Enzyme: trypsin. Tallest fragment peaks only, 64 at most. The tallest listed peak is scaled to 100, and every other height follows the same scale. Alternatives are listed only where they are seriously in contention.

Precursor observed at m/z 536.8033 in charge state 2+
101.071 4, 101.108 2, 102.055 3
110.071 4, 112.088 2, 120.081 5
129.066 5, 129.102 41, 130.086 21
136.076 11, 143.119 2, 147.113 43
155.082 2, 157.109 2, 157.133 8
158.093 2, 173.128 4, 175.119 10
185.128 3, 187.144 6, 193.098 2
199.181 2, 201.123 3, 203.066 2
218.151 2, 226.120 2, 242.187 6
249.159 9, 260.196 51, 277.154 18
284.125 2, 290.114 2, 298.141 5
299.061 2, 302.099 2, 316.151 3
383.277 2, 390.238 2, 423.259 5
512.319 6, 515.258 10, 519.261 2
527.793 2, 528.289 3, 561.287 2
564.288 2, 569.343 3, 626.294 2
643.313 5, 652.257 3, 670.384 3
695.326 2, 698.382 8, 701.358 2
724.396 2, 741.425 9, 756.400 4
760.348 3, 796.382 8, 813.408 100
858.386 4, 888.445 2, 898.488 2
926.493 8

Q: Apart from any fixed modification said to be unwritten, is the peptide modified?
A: No modifications to list.

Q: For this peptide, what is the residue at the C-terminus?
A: Residue: lysine (K).

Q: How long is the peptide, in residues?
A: 9 amino acid residues.

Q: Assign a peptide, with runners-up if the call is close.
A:
1) RLLEGEDIK, firm

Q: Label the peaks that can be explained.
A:
mz,ion
813.408,b7
260.196,y2
147.113,y1
129.102,y1-H2O
130.086,y1-NH3
926.493,b8
796.382,b7-NH3
698.382,b6
242.187,y2-H2O
512.319,b4
528.289,precursor-NH3^2
102.055,imm. E
569.343,b5
670.384,a6
383.277,b3
898.488,y8-H2O
527.793,precursor-H2O^2
561.287,y5
112.088,imm. R-NH3
302.099,internal-GED
101.108,imm. K

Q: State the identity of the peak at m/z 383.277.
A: mz=383.277; ion=b3; description=the first 3 residues (RLL), charge 1+

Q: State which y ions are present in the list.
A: y1, y2 and y5.

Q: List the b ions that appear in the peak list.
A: b3, b4, b5, b6, b7 and b8.